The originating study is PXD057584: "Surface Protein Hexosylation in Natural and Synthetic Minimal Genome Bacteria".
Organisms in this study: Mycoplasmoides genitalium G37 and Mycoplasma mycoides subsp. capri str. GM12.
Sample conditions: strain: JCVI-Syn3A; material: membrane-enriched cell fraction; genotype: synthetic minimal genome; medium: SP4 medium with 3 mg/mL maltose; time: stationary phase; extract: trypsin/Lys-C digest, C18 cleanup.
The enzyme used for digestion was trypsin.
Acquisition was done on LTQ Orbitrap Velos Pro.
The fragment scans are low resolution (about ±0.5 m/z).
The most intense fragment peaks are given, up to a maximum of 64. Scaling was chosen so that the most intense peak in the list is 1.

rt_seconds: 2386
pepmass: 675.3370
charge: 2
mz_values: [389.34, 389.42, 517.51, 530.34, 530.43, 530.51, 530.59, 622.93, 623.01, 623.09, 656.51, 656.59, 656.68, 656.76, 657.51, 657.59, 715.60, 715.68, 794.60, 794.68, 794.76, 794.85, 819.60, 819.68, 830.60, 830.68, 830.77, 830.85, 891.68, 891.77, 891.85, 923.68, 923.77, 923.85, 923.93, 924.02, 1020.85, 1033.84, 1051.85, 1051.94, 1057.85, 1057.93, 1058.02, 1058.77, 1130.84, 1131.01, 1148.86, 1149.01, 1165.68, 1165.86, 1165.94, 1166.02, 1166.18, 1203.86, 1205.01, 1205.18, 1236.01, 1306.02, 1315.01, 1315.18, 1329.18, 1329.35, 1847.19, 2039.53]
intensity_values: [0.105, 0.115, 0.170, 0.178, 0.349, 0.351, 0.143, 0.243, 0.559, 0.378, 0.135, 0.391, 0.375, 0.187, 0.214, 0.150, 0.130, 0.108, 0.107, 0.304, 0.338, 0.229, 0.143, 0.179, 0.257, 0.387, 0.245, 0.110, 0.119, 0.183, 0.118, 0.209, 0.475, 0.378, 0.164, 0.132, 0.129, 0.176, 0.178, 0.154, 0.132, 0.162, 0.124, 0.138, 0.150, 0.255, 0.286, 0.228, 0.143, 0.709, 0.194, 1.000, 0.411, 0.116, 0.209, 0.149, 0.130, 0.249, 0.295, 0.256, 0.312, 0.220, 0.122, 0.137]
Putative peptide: IANQENYQIEK
Posterior probability: 75%
Measured neutral mass: 1348.659 Da
Peak assignments:
y3 389.42
y4 or y8-H2O²⁺ 517.51
y6 794.76
y7 923.77
y8-H2O 1033.84
y8 1051.85
b9-NH3 1057.85
y9-NH3 1148.86
y9 1166.02
b10 1203.86